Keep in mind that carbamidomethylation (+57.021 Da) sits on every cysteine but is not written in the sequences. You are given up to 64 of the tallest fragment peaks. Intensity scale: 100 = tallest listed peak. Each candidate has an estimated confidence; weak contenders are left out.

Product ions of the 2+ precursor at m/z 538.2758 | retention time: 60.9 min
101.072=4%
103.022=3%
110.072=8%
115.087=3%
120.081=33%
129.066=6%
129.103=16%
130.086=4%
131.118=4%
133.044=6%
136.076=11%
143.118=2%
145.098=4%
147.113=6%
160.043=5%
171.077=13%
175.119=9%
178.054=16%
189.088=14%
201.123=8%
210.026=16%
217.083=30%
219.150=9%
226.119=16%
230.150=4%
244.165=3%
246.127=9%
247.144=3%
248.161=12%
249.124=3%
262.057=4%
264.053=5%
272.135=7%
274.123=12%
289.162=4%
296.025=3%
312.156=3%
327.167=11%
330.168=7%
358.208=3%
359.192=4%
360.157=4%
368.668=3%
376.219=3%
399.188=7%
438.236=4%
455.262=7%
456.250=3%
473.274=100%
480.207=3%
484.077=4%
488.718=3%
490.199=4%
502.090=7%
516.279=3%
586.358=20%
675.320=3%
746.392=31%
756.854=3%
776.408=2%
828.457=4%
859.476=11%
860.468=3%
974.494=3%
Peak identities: 147.113 is y1, 248.161 is y2, 376.219 is y3, 473.274 is y4, 586.358 is y5, 746.392 is y6, 859.476 is y7, 974.494 is y8, 217.083 is b2, 330.168 is b3, 490.199 is b4, 129.103 is y1-H2O, 130.086 is y1-NH3, 230.150 is y2-H2O, 358.208 is y3-H2O, 359.192 is y3-NH3, 455.262 is y4-H2O, 456.250 is y4-NH3, 312.156 is b3-H2O, 189.088 is a2, 226.119 is int PQ, 246.127 is int IC-CO, 274.123 is int IC, 327.167 is int PQT, 101.072 is Q immonium, 133.044 is C(cam) immonium
Putative IDs:
1. TDICIPQTK, 0.99
Molecular formula: C45H78N12O16S
Calculated monoisotopic mass: 1074.5379 Da
Precursor mass error: -0.8 ppm
Matched intensity: 59%
Bonds covered: 8 of 8
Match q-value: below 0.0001
Organism: Homo sapiens
Observed mass: 1074.537 Da

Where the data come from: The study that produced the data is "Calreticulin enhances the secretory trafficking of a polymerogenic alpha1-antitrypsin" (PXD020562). Sample source (organism): Homo sapiens. Proteins were digested with trypsin. Note that fragmentation was by HCD.